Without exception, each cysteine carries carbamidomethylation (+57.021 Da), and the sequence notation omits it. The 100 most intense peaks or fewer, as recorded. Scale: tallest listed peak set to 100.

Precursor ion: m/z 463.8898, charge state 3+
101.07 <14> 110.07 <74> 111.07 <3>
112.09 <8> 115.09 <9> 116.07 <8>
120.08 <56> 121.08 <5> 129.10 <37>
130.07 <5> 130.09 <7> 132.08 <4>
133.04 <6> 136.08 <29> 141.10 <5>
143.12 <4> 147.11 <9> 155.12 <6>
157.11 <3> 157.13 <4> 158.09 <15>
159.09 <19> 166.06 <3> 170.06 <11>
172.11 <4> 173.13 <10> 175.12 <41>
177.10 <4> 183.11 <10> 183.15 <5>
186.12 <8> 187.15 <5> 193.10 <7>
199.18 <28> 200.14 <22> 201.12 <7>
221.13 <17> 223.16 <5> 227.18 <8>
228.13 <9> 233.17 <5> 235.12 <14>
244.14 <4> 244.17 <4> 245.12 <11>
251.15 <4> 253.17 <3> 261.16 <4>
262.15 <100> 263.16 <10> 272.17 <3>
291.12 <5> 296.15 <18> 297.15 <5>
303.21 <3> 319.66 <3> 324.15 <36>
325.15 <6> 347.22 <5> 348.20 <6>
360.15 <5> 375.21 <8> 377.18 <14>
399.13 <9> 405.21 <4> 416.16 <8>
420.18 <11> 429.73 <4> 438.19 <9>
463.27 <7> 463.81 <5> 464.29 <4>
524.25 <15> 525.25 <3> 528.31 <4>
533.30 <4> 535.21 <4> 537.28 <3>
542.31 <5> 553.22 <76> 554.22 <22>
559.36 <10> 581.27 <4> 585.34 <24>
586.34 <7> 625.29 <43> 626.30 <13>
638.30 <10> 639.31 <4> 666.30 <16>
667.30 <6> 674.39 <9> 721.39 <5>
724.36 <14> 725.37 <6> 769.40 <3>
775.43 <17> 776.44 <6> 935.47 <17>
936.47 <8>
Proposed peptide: HWNDIVTFDSR
Est. probability: 99%
Modifications: none | Elemental formula: C62H88N18O19 | Cleavages seen: 9 of 10 | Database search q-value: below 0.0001 | From protein: Peroxisomal hydratase-dehydrogenase-epimerase (fox-2, Q01373) | Protein positions: 567-577 | Protein's organism: Neurospora crassa | Neutral mass: 1388.648 Da
Annotated peaks: imm H 110.07, imm H iso1 111.07, imm R-NH3 112.09, imm F 120.08, imm F iso1 121.08, y1-H2O 157.11, y1-NH3 158.09, imm W 159.09, internal-VT-CO 173.13, y1 175.12, internal-VT-H2O 183.11, internal-VT 201.12, y2-H2O 244.14, y2-NH3 245.12, y2 262.15, y2 iso1 263.16, a2 296.15, a2 iso1 297.15, b2 324.15, b2 iso1 325.15, y3-NH3 360.15, y3 377.18, internal-WND 416.16, b3-H2O 420.18, b3 438.19, y4 524.25, y4 iso1 525.25, b4-H2O 535.21, b4 553.22, b4 iso1 554.22, y5 625.29, y5 iso1 626.30, b5 666.30, b5 iso1 667.30, y6 724.36, y6 iso1 725.37

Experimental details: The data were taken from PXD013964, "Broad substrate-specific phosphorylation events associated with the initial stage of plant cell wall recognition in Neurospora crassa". The sample was sourced from Neurospora crassa. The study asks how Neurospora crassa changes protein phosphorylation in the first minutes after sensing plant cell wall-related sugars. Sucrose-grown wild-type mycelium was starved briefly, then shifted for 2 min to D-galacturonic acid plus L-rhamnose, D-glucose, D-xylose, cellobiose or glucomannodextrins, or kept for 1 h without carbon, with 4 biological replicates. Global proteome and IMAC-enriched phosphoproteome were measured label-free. Experimental condition: strain: FGSC 2489; genotype: wild type; medium: Vogel's salts, pre-grown on 2% sucrose; treatment: cellobiose; dose: 0.5%; time: 2 minute. Proteins were proteolysed with trypsin. For these measurements the instrument was Q Exactive.